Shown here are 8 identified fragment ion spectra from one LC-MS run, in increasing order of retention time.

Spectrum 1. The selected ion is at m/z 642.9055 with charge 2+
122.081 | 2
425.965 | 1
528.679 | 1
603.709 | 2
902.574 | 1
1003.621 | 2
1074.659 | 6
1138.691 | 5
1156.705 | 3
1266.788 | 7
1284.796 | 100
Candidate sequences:
1. PLATGGIKKSGKK	90%
Modified residues: none
Peak assignments: 902.574 [y(9)] | 1003.621 [y(10)] | 1074.659 [y(11)] | 1138.691 [b(12)] | 1284.796 [precursor]

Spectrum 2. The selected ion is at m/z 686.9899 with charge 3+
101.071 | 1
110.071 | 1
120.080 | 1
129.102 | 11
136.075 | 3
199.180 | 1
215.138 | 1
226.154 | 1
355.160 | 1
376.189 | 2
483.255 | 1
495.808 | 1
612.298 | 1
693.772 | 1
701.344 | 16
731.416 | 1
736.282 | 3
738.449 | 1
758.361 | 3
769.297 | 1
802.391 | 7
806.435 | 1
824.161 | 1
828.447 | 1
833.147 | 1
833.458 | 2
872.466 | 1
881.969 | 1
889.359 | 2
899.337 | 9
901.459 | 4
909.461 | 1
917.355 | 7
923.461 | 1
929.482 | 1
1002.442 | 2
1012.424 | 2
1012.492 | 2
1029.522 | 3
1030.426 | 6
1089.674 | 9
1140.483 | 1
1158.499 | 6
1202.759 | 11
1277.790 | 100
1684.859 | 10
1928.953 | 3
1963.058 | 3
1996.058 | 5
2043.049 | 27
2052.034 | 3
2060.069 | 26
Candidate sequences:
1. EAGGGHMNYIQVTPQEKEA	90%
Modified residues: none
Peak assignments: 101.071 [immonium Q] | 110.071 [immonium H] | 136.075 [immonium Y] | 355.160 [int PQE] | 483.255 [int PQEK] | 612.298 [int PQEKE] | 701.344 [y(6)] | 736.282 [b(8)-H2O] | 802.391 [y(7)] | 889.359 [a(9)] | 899.337 [b(9)-H2O] | 901.459 [y(8)] | 917.355 [b(9)] | 1002.442 [a(10)] | 1012.424 [b(10)-H2O] | 1012.492 [y(9)-NH3] | 1029.522 [y(9)] | 1030.426 [b(10)] | 1140.483 [b(11)-H2O] | 1158.499 [b(11)]

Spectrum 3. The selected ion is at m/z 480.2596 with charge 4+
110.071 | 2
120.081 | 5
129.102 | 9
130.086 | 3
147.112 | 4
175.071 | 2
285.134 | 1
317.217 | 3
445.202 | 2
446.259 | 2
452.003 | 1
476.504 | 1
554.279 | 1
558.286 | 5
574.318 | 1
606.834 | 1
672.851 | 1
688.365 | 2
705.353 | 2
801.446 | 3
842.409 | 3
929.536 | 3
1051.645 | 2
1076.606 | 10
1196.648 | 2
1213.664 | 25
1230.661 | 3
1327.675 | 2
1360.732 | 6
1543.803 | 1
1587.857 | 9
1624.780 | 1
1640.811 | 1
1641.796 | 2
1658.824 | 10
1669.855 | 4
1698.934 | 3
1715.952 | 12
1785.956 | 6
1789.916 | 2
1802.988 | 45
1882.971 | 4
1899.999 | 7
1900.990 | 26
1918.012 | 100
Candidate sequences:
1. DSKNIFHFKINQEGLK	99%
Modified residues: none
Peak assignments: 110.071 [immonium H] | 120.081 [immonium F] | 129.102 [y(1)-H2O] | 130.086 [y(1)-NH3] | 147.112 [y(1)] | 175.071 [a(2)] | 285.134 [int FH] | 317.217 [y(3)] | 445.202 [b(4)] | 446.259 [y(4)] | 558.286 [b(5)] | 574.318 [y(5)] | 606.834 [b(10)-H2O++] | 672.851 [b(11)++] | 688.365 [y(6)] | 705.353 [b(6)] | 801.446 [y(7)] | 842.409 [b(7)] | 929.536 [y(8)] | 1076.606 [y(9)] | 1196.648 [y(10)-NH3] | 1213.664 [y(10)] | 1230.661 [b(10)] | 1327.675 [b(11)-NH3] | 1360.732 [y(11)] | 1587.857 [y(13)] | 1640.811 [b(14)-H2O] | 1641.796 [b(14)-NH3] | 1658.824 [b(14)] | 1698.934 [y(14)-NH3] | 1715.952 [y(14)] | 1785.956 [y(15)-NH3] | 1802.988 [y(15)] | 1918.012 [precursor]

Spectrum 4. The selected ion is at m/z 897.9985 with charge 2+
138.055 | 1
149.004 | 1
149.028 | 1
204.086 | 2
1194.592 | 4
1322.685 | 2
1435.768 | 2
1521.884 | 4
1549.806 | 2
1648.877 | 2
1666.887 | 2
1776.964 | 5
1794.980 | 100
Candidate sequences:
1. ASDGRFASFAAIKINVK	90%
Modified residues: none
Peak assignments: 1194.592 [b(12)] | 1322.685 [b(13)] | 1435.768 [b(14)] | 1521.884 [y(14)] | 1549.806 [b(15)] | 1648.877 [b(16)] | 1794.980 [precursor]

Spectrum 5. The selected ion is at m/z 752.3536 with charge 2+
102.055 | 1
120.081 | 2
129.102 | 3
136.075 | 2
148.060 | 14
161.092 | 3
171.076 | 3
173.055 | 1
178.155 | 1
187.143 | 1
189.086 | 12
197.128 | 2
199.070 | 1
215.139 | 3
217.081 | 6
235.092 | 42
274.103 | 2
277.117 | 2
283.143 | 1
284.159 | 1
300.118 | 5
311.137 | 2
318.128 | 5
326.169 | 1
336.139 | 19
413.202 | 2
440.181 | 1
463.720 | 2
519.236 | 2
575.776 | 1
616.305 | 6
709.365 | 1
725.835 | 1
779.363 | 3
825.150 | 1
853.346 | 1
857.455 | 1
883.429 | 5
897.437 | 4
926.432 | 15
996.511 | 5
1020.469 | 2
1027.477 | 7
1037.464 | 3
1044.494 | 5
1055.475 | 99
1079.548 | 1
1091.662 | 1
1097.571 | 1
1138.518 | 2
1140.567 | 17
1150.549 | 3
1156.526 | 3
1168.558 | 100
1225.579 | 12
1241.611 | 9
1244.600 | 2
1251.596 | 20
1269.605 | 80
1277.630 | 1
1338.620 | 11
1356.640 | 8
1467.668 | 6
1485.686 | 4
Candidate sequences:
1. GDSSIRYFEITSE	99%
Modified residues: none
Peak assignments: 102.055 [immonium E] | 120.081 [immonium F] | 136.075 [immonium Y] | 148.060 [y(1)] | 161.092 [int TS-CO] | 171.076 [int TS-H2O] | 173.055 [b(2)] | 187.143 [int IT-CO] | 189.086 [int TS] | 197.128 [int IT-H2O] | 215.139 [int IT] | 217.081 [y(2)-H2O] | 235.092 [y(2)] | 277.117 [int FE] | 283.143 [int YF-CO] | 311.137 [int YF] | 318.128 [y(3)-H2O] | 336.139 [y(3)] | 440.181 [int YFE] | 463.720 [b(8)++] | 519.236 [b(9)-H2O++] | 575.776 [b(10)-H2O++] | 616.305 [b(6)] | 779.363 [b(7)] | 926.432 [b(8)] | 1027.477 [y(8)-NH3] | 1037.464 [b(9)-H2O] | 1044.494 [y(8)] | 1055.475 [b(9)] | 1140.567 [a(10)] | 1150.549 [b(10)-H2O] | 1168.558 [b(10)] | 1241.611 [a(11)] | 1244.600 [y(10)] | 1251.596 [b(11)-H2O] | 1269.605 [b(11)] | 1338.620 [b(12)-H2O] | 1356.640 [b(12)]

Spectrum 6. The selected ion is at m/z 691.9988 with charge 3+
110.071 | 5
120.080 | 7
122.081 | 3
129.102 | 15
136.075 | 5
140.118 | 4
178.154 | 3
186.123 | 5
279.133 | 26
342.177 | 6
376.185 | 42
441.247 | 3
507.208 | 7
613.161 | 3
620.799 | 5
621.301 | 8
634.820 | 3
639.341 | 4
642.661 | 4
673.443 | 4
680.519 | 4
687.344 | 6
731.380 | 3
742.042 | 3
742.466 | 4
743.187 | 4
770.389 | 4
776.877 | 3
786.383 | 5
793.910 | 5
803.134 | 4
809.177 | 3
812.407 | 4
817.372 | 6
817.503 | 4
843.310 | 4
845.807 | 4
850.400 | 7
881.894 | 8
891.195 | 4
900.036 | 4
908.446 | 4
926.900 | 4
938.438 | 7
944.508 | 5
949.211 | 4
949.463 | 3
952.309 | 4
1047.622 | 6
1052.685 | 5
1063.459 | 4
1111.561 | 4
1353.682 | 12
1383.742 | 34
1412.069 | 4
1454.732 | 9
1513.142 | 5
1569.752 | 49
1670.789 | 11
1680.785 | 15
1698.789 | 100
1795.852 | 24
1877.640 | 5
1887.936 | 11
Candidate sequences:
1. GKGDSSIRYFEITDEPPY	90%
Modified residues: none
Peak assignments: 120.080 [immonium F] | 136.075 [immonium Y] | 186.123 [b(2)] | 279.133 [y(2)] | 376.185 [y(3)] | 620.799 [b(11)++] | 850.400 [y(14)-NH3++] | 938.438 [b(17)-NH3++] | 1111.561 [b(10)] | 1353.682 [b(12)] | 1454.732 [b(13)] | 1569.752 [b(14)] | 1670.789 [a(15)] | 1680.785 [b(15)-H2O] | 1698.789 [b(15)] | 1795.852 [b(16)]

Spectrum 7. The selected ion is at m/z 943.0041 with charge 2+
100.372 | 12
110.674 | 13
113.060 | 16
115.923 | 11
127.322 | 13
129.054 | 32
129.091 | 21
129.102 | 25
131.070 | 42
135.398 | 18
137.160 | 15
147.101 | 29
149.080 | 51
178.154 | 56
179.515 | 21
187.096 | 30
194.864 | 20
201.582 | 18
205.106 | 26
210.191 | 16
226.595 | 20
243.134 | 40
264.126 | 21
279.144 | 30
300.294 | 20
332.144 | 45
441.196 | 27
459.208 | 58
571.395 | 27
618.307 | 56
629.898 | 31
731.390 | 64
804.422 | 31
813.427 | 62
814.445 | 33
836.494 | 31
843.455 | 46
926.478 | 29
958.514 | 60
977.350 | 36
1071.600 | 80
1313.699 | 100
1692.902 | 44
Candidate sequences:
1. LESEINQLNIIKDNLE	90%
Modified residues: none
Peak assignments: 243.134 [b(2)] | 441.196 [b(4)-H2O] | 459.208 [b(4)] | 618.307 [y(5)] | 731.390 [y(6)] | 804.422 [b(14)-NH3++] | 813.427 [y(14)-NH3++] | 958.514 [y(8)] | 1071.600 [y(9)] | 1313.699 [y(11)]

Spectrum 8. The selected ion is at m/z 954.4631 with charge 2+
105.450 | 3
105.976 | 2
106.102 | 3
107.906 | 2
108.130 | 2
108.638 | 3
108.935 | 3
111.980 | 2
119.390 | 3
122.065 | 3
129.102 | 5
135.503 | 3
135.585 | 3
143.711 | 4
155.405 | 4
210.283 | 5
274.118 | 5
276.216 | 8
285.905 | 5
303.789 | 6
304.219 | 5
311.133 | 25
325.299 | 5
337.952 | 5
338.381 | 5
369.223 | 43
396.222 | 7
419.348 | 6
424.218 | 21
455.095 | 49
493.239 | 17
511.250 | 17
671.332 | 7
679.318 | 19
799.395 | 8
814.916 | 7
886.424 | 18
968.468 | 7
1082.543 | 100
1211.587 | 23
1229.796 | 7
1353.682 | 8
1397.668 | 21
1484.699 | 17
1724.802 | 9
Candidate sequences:
1. [Gln->pyro-Glu]-QQALSWEPVSLDSDPRP	99%
Modified residues: cyclisation to pyroglutamate on the N-terminus
Peak assignments: 274.118 [int SW] | 311.133 [b(3)] | 369.223 [y(3)] | 396.222 [a(4)] | 424.218 [b(4)] | 493.239 [b(5)-H2O] | 511.250 [b(5)] | 679.318 [b(6)-H2O] | 799.395 [y(7)] | 886.424 [y(8)] | 968.468 [y(9)-NH3] | 1082.543 [y(10)] | 1211.587 [y(11)] | 1397.668 [y(12)] | 1484.699 [y(13)]

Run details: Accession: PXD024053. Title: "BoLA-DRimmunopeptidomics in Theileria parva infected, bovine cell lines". The sample is from Bos taurus. The experiment did not involve protease digestion of the sample.